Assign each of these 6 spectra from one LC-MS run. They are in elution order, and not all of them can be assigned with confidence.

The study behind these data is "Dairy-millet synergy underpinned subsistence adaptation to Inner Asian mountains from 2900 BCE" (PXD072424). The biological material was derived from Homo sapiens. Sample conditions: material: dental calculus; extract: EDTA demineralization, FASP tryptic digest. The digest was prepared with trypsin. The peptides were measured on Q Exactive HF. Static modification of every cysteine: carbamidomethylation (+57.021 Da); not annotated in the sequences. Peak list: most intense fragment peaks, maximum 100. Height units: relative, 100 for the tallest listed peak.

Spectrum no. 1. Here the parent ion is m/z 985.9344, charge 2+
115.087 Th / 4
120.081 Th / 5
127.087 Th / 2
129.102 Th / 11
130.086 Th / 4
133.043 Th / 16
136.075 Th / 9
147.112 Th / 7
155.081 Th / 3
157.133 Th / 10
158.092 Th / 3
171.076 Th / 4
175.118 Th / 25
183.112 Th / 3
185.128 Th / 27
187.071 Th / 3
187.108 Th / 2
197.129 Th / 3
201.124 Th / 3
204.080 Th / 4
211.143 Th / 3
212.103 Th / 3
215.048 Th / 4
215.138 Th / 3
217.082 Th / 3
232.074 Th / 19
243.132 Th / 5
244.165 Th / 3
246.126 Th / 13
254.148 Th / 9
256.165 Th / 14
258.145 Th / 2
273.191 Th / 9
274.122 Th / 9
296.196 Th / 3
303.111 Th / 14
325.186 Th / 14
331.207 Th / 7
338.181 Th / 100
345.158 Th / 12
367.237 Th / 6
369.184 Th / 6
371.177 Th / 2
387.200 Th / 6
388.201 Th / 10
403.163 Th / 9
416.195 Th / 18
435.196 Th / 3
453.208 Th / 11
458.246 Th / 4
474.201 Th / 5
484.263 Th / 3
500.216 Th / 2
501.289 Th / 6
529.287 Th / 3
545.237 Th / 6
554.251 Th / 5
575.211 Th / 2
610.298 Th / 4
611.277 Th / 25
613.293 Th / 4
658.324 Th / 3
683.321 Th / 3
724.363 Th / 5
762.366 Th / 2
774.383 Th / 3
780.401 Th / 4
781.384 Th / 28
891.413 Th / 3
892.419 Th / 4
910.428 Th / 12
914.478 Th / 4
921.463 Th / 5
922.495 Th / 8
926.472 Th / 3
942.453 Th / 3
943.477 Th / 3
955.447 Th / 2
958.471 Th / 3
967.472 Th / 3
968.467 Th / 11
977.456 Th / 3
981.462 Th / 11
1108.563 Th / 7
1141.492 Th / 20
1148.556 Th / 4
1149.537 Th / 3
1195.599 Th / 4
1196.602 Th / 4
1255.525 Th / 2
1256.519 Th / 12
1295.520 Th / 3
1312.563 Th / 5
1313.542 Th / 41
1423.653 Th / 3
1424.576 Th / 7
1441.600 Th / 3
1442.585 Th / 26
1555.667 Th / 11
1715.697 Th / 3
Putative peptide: LAACLEGN[Deamidated]CAEGLGTN[Deamidated]YR
Reliability: firm
Modified residues: deamidation on N8 and deamidation on N16 | Theoretical neutral mass: 1969.8510 Da | Precursor error: +1.7 ppm | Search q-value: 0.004 | Neutral mass: 1969.854 Da
Annotation:
- y2+, 338.181
- y12+, 1313.542
- y7+, 781.384
- b2+, 185.128
- y13+, 1442.585
- y5+, 611.277
- y1+, 175.118
- y10+, 1141.492
- internal AC, 232.074
- b4+, 416.195
- imm(C(cam)), 133.043
- internal AAC, 303.111
- b3+, 256.165
- internal CL-CO, 246.126
- internal ACL, 345.158
- y8+, 910.428
- y11+, 1256.519
- y9+, 981.462
- y3+, 453.208
- y14+, 1555.667
- a4+, 388.201
- a2+, 157.133
- internal CLE, 403.163
- imm(Y), 136.075
- internal CL, 274.122
- y13-H2O+, 1424.576
- y6+, 724.363
- internal LE, 243.132
- y4+, 554.251
- internal ACLE, 474.201
- internal AC-CO, 204.080
- y8-H2O+, 892.419
- b6+, 658.324
- y3-H2O+, 435.196
- internal LE-CO, 215.138
- y12-H2O+, 1295.520
- y15+, 1715.697
- internal EG, 187.071
- y1-NH3+, 158.092
- internal TN[Deamidated], 217.082

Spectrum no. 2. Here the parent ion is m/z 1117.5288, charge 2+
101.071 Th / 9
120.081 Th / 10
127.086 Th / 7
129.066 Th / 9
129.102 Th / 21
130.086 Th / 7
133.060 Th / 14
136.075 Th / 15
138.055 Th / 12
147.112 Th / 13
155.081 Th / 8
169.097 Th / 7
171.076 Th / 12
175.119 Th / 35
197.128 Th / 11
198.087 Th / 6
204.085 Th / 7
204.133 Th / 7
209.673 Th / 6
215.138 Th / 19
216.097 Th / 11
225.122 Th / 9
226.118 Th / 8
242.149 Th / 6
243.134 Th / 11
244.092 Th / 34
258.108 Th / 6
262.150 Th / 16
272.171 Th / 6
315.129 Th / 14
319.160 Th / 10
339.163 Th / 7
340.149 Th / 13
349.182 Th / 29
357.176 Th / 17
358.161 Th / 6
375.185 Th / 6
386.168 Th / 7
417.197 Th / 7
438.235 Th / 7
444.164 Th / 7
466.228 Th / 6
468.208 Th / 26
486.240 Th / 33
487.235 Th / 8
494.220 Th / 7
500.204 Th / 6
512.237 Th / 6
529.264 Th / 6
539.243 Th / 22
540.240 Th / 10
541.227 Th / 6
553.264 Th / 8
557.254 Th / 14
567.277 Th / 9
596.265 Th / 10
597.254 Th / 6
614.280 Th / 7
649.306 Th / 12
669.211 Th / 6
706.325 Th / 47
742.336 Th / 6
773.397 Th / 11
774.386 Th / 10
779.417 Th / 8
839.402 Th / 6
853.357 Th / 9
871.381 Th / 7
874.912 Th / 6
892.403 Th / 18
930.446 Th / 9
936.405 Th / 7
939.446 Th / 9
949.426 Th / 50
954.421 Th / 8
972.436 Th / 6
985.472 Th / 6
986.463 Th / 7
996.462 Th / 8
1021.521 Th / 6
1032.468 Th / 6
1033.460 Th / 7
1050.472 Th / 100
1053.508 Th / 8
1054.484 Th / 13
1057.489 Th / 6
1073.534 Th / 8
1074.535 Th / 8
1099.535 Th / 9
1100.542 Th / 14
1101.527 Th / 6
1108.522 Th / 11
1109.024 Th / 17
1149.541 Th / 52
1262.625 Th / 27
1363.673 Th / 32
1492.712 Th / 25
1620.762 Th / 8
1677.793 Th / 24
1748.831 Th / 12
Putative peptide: ELNQ[Deamidated]AGQETLVTGWGYHSSR
Reliability: good
Other possibilities: ELN[Deamidated]QAGQETLVTGWGYHSSR [speculative]
The doubt is over which residue is modified.
Modified residues: deamidation on Q4 | Theoretical neutral mass: 2233.0400 Da | Precursor error: +1.4 ppm | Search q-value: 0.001 | Neutral mass: 2233.043 Da
Annotation, assuming the first:
- y9+, 1050.472
- y10+, 1149.541
- y8+, 949.426
- y6+, 706.325
- y1+, 175.119
- internal NQ[Deamidated], 244.092
- y4+, 486.240
- y12+, 1363.673
- y3+, 349.182
- y11+, 1262.625
- b4-H2O+, 468.208
- y13+, 1492.712
- y15+, 1677.793
- b5-H2O+, 539.243
- a2+, 215.138
- y7+, 892.403
- b3+, 357.176
- prec-H2O++ M+1, 1109.024
- y2+, 262.150
- imm(Y), 136.075
- internal NQ[Deamidated]A, 315.129
- b5+, 557.254
- b3-NH3+, 340.149
- y5+, 649.306
- b2+, 243.134
- prec-H2O++, 1108.522
- internal NQ[Deamidated]-CO, 216.097
- b6-H2O+, 596.265
- imm(Q), 101.071
- b2-H2O+, 225.122
- internal AG, 129.066
- y17++, 939.446
- y18++, 996.462
- b9-H2O+, 954.421
- y14+, 1620.762
- b3-H2O+, 339.163
- internal Q[Deamidated]AGQ, 386.168
- b8+, 871.381
- b6+, 614.280
- b7+, 742.336
- y16++, 874.912
- internal QE, 258.108
- a5+, 529.264
- y9-H2O+, 1032.468
- y15++, 839.402
- b6-NH3+, 597.254

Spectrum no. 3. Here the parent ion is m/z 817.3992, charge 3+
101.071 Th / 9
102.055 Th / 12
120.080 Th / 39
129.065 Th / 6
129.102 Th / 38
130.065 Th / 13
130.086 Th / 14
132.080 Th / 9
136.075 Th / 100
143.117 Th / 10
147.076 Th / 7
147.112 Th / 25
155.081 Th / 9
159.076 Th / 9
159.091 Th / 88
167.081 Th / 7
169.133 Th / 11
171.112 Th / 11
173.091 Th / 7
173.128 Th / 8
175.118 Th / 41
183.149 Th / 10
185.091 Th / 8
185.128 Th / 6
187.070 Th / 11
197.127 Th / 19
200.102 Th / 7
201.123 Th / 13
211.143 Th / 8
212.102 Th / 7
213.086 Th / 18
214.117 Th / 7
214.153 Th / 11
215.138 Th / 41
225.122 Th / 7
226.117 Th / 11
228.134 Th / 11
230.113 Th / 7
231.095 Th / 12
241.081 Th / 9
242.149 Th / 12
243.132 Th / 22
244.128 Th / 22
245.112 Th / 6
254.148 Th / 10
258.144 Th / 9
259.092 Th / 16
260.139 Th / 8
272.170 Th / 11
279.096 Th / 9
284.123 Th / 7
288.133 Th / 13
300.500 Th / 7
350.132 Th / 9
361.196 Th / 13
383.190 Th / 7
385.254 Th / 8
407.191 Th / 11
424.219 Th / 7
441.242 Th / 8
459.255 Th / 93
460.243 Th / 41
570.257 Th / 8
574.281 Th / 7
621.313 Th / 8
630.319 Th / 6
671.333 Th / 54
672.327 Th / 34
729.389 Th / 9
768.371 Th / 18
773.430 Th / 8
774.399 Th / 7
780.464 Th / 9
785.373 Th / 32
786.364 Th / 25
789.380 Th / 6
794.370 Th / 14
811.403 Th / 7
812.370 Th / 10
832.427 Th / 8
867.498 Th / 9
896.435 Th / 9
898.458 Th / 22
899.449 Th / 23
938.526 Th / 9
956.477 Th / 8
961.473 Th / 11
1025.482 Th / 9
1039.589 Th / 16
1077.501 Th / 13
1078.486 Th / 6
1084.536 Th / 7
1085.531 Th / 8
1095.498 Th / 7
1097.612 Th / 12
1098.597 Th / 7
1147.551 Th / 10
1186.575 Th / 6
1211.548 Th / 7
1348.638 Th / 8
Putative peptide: QLYN[Deamidated]KYPDAVATWLN[Deamidated]PDPSQK
Reliability: fair
Other possibilities: Q[Deamidated]LYN[Deamidated]KYPDAVATWLNPDPSQK [speculative]
The doubt is over which residue is modified.
Neutral mass: 2449.176 Da
Annotation, assuming the first:
- imm(Y), 136.075
- y4+, 459.255
- imm(W), 159.091
- y6+, 671.333
- y1-H2O+, 129.102
- y7+, 786.364
- y1+, 147.112
- y8+, 899.449
- y1-NH3+, 130.086
- b6-NH3+, 794.370
- b9-NH3+, 1077.501
- b2+, 242.149
- internal YN[Deamidated]K, 407.191
- a2+, 214.153
- a1+, 101.071
- y2-NH3+, 258.144
- y4-H2O+, 441.242
- internal YN[Deamidated]KY, 570.257
- y9+, 1085.531
- b12-NH3+, 1348.638
- b6+, 811.403
- y3-NH3++, 173.091
- y5+, 574.281
- internal PDAV, 383.190
- internal PDA, 284.123
- b2-NH3+, 225.122
- b5-H2O+, 630.319
- y10+, 1186.575

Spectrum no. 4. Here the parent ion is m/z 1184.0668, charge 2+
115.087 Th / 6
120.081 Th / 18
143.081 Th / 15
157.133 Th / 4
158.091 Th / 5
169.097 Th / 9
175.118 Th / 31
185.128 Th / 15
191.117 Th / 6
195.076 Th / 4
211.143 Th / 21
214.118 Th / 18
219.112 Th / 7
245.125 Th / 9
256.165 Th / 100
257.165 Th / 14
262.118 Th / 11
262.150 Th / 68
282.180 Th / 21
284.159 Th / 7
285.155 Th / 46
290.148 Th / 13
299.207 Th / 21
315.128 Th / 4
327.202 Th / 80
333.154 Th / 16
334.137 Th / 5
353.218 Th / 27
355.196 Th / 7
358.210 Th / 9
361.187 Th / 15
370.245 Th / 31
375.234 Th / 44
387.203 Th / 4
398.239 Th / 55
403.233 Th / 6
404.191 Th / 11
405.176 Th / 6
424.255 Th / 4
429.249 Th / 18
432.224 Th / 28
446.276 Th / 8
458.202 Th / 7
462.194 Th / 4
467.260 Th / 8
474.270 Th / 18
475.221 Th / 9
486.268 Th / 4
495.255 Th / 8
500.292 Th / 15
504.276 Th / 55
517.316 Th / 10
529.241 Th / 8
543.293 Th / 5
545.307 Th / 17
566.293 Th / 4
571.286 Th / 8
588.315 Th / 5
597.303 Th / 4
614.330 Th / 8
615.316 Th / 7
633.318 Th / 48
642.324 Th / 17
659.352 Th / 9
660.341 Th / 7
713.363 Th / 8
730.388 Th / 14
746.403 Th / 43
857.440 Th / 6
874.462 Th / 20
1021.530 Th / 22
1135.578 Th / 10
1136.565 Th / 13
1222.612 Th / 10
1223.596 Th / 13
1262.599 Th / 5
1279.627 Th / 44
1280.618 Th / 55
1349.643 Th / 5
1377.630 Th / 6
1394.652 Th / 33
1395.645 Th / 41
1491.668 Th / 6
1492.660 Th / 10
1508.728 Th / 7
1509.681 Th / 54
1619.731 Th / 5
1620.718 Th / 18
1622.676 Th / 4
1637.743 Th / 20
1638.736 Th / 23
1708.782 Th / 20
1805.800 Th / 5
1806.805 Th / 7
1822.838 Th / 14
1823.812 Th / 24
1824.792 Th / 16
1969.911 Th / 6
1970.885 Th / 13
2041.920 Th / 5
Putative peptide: AALAAFNAQN[Deamidated]N[Deamidated]GSNFQLEEISR
Reliability: fair
Other possibilities: AALAAFNAQNN[Deamidated]GSN[Deamidated]FQLEEISR [speculative]; AALAAFNAQN[Deamidated]NGSN[Deamidated]FQLEEISR [speculative]
The doubt is over which residue is modified.
Neutral mass: 2366.119 Da
Annotation, assuming the first:
- b3+, 256.165
- b4+, 327.202
- y2+, 262.150
- y4+, 504.276
- b5+, 398.239
- y13+, 1509.681
- y5+, 633.318
- y11+, 1279.627
- y3+, 375.234
- y6+, 746.403
- y12+ M+1, 1395.645
- y12+, 1394.652
- a5+, 370.245
- y1+, 175.118
- y14+ M+1, 1638.736
- y8+, 1021.530
- a4+, 299.207
- y7+, 874.462
- y14+, 1637.743
- y15+, 1708.782
- y14-NH3+, 1620.718
- imm(F), 120.081
- b6+, 545.307
- b7-NH3+, 642.324
- internal AFN, 333.154
- internal AL, 185.128
- b2+, 143.081
- b8+, 730.388
- y16+, 1822.838
- internal AAF, 290.148
- internal AAFN, 404.191
- internal FN, 262.118
- a6+, 517.316
- y13-NH3+, 1492.660
- y9+, 1135.578
- y10+, 1222.612
- y2-NH3+, 245.125
- b7+, 659.352
- y3-NH3+, 358.210
- b8-NH3+, 713.363
- internal AF, 219.112
- y16-NH3+ M+1, 1806.805
- y5-H2O+, 615.316
- y12-NH3+, 1377.630
- y7-NH3+, 857.440
- internal AF-CO, 191.117
- a2+, 115.087
- internal LAAF, 403.233
- y17+, 1969.911
- y13-H2O+, 1491.668
- y14-H2O+, 1619.731
- y16-NH3+, 1805.800
- y11-NH3+, 1262.599
- y1-NH3+, 158.091
- internal AL-CO, 157.133
- internal AQN[Deamidated], 315.128
- y4-H2O+, 486.268

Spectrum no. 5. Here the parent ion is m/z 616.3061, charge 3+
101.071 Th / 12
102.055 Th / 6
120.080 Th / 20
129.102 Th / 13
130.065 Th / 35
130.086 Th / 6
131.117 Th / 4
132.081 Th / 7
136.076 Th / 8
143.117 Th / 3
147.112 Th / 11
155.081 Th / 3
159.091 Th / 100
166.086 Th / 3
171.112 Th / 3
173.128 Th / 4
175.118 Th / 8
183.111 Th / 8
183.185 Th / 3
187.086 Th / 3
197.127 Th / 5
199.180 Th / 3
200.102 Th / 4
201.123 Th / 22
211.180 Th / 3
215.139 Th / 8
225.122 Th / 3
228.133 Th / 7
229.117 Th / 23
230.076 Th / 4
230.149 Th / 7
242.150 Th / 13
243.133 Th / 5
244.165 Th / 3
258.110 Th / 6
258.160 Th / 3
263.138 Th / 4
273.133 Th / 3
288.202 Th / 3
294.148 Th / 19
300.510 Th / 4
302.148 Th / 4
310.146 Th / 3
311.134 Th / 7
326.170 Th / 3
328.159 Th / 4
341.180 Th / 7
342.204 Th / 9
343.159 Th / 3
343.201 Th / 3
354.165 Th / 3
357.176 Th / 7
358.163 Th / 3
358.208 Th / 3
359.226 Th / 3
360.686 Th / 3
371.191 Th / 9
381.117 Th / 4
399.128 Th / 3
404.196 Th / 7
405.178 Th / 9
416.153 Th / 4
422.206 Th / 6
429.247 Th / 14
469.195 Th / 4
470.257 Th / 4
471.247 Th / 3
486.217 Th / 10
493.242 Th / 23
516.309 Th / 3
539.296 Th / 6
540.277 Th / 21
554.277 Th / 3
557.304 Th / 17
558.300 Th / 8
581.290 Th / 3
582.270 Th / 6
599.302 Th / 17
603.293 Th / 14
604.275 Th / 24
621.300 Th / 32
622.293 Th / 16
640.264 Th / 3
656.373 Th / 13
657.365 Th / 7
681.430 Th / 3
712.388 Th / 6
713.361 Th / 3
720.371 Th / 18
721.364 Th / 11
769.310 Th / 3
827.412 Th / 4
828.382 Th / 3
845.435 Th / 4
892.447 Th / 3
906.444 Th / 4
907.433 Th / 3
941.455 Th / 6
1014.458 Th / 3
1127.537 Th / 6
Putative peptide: LDLQEIN[Deamidated]NWVQAQM[Oxidation]K
Reliability: good
Other possibilities: LDLQEINN[Deamidated]WVQAQM[Oxidation]K [speculative]
The doubt is over which residue is modified.
Modified residues: deamidation on N7 and oxidation on M14 | Theoretical neutral mass: 1845.8931 Da | Precursor error: +1.8 ppm | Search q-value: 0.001 | Neutral mass: 1845.896 Da
Annotation, assuming the first:
- imm(W), 159.091
- y5+, 621.300
- y5-NH3+, 604.275
- y4+, 493.242
- b2+, 229.117
- a2+, 201.123
- y2+, 294.148
- y6+, 720.371
- b5+, 599.302
- y5-CH4SO+, 557.304
- y4-CH4SO+, 429.247
- y1-H2O+, 129.102
- y6-CH4SO+, 656.373
- internal LQ, 242.150
- imm(Q), 101.071
- y1+, 147.112
- internal DLQE, 486.217
- internal LQE, 371.191
- b3+, 342.204
- y3-NH3+, 405.178
- internal EI-CO, 215.139
- internal VQ, 228.133
- y2-CH4SO+, 230.149
- internal DLQ, 357.176
- y3-H2O+, 404.196
- b8+, 941.455
- imm(E), 102.055
- internal QE, 258.110
- b5-NH3+, 582.270
- b9+, 1127.537
- y1-NH3+, 130.086
- b6+, 712.388
- y3+, 422.206
- internal EI, 243.133
- internal N[Deamidated]N, 230.076
- b4+, 470.257
- b7+, 827.412
- y7+, 906.444
- internal QA, 200.102
- internal N[Deamidated]NW, 416.153
- internal QAQ, 328.159
- internal EIN[Deamidated], 358.163
- y6++, 360.686
- y3-CH4SO+, 358.208
- internal IN[Deamidated]N, 343.159
- internal EI-H2O, 225.122
- b5-H2O+, 581.290

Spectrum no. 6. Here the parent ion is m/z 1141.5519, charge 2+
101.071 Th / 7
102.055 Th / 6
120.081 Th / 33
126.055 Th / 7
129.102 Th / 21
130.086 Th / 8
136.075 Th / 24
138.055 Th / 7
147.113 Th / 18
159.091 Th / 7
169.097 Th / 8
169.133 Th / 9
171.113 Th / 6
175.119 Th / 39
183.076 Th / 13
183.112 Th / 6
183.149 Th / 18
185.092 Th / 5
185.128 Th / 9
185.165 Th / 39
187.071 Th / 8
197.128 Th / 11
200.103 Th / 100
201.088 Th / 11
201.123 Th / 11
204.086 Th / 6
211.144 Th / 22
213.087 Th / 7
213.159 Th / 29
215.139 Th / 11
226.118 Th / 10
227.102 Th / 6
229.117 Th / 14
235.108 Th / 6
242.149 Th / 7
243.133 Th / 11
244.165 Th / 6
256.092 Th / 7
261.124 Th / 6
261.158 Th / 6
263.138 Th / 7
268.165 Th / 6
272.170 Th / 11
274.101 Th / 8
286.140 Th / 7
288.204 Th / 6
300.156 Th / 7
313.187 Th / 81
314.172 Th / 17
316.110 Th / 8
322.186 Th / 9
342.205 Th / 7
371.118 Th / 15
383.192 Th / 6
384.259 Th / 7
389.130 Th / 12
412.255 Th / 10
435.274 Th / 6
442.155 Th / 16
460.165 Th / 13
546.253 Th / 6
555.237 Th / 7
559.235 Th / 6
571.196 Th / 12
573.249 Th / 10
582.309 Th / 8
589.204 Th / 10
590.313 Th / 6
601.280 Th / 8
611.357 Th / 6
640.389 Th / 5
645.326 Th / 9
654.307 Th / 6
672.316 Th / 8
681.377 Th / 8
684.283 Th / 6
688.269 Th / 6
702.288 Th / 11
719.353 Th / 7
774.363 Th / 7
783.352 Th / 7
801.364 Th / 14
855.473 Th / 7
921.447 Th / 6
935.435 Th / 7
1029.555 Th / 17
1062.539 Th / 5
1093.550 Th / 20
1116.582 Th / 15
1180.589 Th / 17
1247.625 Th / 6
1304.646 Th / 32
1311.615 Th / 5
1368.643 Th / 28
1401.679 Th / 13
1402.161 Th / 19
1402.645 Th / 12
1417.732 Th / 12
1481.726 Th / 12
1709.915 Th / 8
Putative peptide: IVEGSDAEIGMSPWQ[Deamidated]VM[Oxidation]LFR
Reliability: good
Modified residues: deamidation on Q15 and oxidation on M17 | Theoretical neutral mass: 2281.0759 Da | Precursor error: +5.8 ppm | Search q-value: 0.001 | Neutral mass: 2281.089 Da
Annotation:
- y1+, 175.119
- a2+, 185.165
- imm(F), 120.081
- y11-CH4SO+, 1304.646
- b2+, 213.159
- y11+, 1368.643
- y8+, 1093.550
- y8-CH4SO+, 1029.555
- internal AEI, 314.172
- y9+, 1180.589
- y9-CH4SO+, 1116.582
- b8+, 801.364
- y12-CH4SO+, 1417.732
- internal EGSD, 389.130
- y12+, 1481.726
- y2+, 322.186
- internal EGS, 274.101
- b7+, 672.316
- y4+, 582.309
- b6+, 601.280
- y5+, 681.377
- internal VEG, 286.140
- internal EIG, 300.156
- internal EGS-H2O, 256.092
- b3+, 342.205
- b8-H2O+, 783.352
- imm(W), 159.091
- imm(E), 102.055
- y10-CH4SO+, 1247.625
- y3+, 435.274
- b7-H2O+, 654.307
- y10+, 1311.615